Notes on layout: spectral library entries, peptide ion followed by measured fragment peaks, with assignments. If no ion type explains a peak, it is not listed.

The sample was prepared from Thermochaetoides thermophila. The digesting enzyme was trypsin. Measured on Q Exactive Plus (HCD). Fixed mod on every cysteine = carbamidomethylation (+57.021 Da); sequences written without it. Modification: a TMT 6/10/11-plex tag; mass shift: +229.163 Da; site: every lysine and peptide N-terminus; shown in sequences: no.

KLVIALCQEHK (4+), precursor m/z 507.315
110.071	22.4 imm. H
133.043	19.0 imm. C(cam)
230.170	25.1 tag ion
257.170	34.9 y2++
289.095	5.0 internal CQ
294.217	5.3 b1++
312.686	6.4 y3-H2O++
350.759	8.5 b2++
376.274	52.8 y1
377.207	5.0 y4-NH3++
400.293	25.3 b3++
456.835	33.4 b4++
457.222	3.2 y5-NH3++
465.735	5.7 y5++
492.353	100.0 b5++
502.812	12.7 precursor-H2O++++
503.060	34.3 precursor-NH3++++
503.311	25.5 precursor-NH3++++ M+1
513.333	61.7 y2
522.278	3.2 y6++
548.895	68.3 b6++
550.996	7.4 b10+++
557.796	5.2 y7++
614.335	4.2 y8++
628.910	26.6 b7++
642.376	22.0 y3
692.940	19.3 b8++
753.409	6.3 y4-NH3
757.461	16.7 b9++
770.435	9.7 y4
799.580	3.5 b3
912.665	3.9 b4
930.466	7.2 y5
983.699	7.8 b5
1096.780	5.2 b6
How sure: 0.99

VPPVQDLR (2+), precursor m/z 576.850
158.092	2.6 y1-NH3
175.118	14.0 y1
230.170	43.7 tag ion
244.092	1.6 internal QD
271.176	3.8 y2-NH3
288.202	81.8 y2
294.180	1.8 internal PPV
301.243	36.7 a1
329.238	57.1 b1
364.209	2.2 y6++
412.734	7.9 y7++
422.238	4.1 internal PPVQ
426.290	2.5 b2
440.213	3.5 internal PVQD
537.266	32.5 internal PPVQD
594.416	1.9 a4
622.410	6.4 b4
650.349	2.6 internal PPVQDL
727.409	9.5 y6
750.471	2.8 b5
806.452	2.5 y7-H2O
807.435	7.4 y7-NH3
824.461	100.0 y7
865.497	34.5 b6
How sure: 0.99

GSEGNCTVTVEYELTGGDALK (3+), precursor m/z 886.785
136.075	18.3 imm. Y
173.128	8.2 internal TV-CO
201.123	10.7 internal TV
215.139	5.3 internal LT
230.170	29.1 tag ion
265.117	9.2 internal EY-CO
275.101	6.5 internal EY-H2O
293.112	15.4 internal EY
330.165	13.2 internal TVE
376.274	75.0 y1
404.143	6.0 internal EYE-H2O
422.154	6.5 internal EYE
489.358	37.3 y2
503.266	6.8 b3
560.396	44.0 y3
674.329	17.1 b5
675.423	17.0 y4
732.445	42.3 y5
789.465	100.0 y6
834.358	23.7 b6
872.496	4.7 y7-H2O
890.513	66.5 y7
917.395	11.7 b7-H2O
935.407	35.2 b7
1003.598	25.5 y8
1006.480	8.0 a8
1034.475	65.1 b8
1117.511	31.4 b9-H2O
1132.644	12.0 y9
1135.523	30.6 b9
1216.581	9.6 b10-H2O
1234.591	26.8 b10
1295.702	9.1 y10
1363.633	30.3 b11
1424.735	6.7 y11
How sure: 0.99

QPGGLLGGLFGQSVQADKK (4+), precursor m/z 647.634
120.080	26.4 imm. F
186.086	2.6 internal GQ
228.134	8.6 internal VQ
230.170	9.5 tag ion
255.108	3.0 internal GQS-H2O
273.118	2.5 internal GQS
333.154	3.6 internal FGQ
358.228	18.5 b1
367.269	22.9 y2++
376.274	8.2 y1
424.782	6.2 y3++
460.301	17.9 y4++
515.325	3.3 y5-H2O++
515.818	3.3 y5-NH3++
524.330	35.1 y5++
569.323	29.4 b4
573.865	30.3 y6++
617.381	54.5 y7++
654.411	10.1 a5
672.894	5.5 y8-NH3++
681.409	21.6 y8++
682.407	78.0 b5
700.914	6.9 y9-H2O++
701.407	12.4 y9-NH3++
709.921	100.0 y9++
733.534	8.1 y2
774.448	4.0 y10-H2O++
774.945	8.7 y10-NH3++
783.455	76.2 y10++
795.491	23.3 b6
840.000	4.8 y11++
852.514	10.5 b7
868.507	12.4 y12++
888.016	2.7 y13-H2O++
888.506	2.6 y13-NH3++
897.017	30.8 y13++
909.534	82.8 b8
919.594	7.3 y4
994.622	6.6 a9
1022.617	35.2 b9
1047.654	5.2 y5
1169.695	3.8 b10
1233.753	2.9 y7
How sure: 0.99

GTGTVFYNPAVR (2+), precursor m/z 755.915
120.080	14.4 imm. F
136.075	26.2 imm. Y
158.092	6.0 y1-NH3
169.097	18.0 internal PA
175.118	78.8 y1
230.169	63.1 tag ion
257.160	16.2 y2-NH3
259.196	7.6 a1
268.165	8.7 internal PAV
278.112	8.1 internal YN
283.139	7.6 internal NPA
287.191	20.4 b1
360.243	10.5 a2
388.238	16.4 b2
425.179	8.3 internal FYN
425.249	37.6 y4-NH3
442.276	31.0 y4
445.259	10.3 b3
518.314	9.7 a4
539.292	12.9 y5-NH3
546.307	31.2 b4
556.318	11.1 y5
617.380	16.5 a5
645.376	67.4 b5
719.375	14.7 y6
746.909	44.2 precursor-H2O++
764.452	9.3 a6
792.444	84.5 b6
866.450	32.3 y7
927.512	11.3 a7
955.507	48.8 b7
965.519	19.9 y8
1041.553	9.0 a8
1066.570	8.8 y9
1069.549	100.0 b8
1123.589	26.3 y10
1224.635	18.0 y11
1237.639	17.7 b10
1336.700	15.4 b11
How sure: 0.99

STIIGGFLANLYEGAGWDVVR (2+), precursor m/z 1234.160
175.118	38.4 y1
230.169	41.3 tag ion
317.200	23.4 b1
373.253	54.5 y3
390.254	14.2 a2
418.248	81.5 b2
503.338	42.6 a3
513.323	12.0 b3-H2O
531.332	100.0 b3
616.421	21.8 a4
644.416	76.7 b4
701.436	32.5 b5
758.458	37.2 b6
859.442	52.4 y8
877.535	16.4 a7
905.528	38.4 b7
988.482	13.8 y9
1018.610	26.6 b8
1089.645	17.3 b9
1151.546	31.0 y10
1186.655	11.0 b10-NH3
1203.689	25.7 b10
1225.155	11.5 precursor-H2O++
1225.644	44.4 precursor-NH3++
1264.638	17.3 y11
1316.776	21.3 b11
1378.666	14.8 y12
1379.676	21.9 y12 M+1
1449.690	18.3 y13
1562.800	15.8 y14
1823.913	29.7 y17
1824.905	36.8 y17 M+1
How sure: 0.99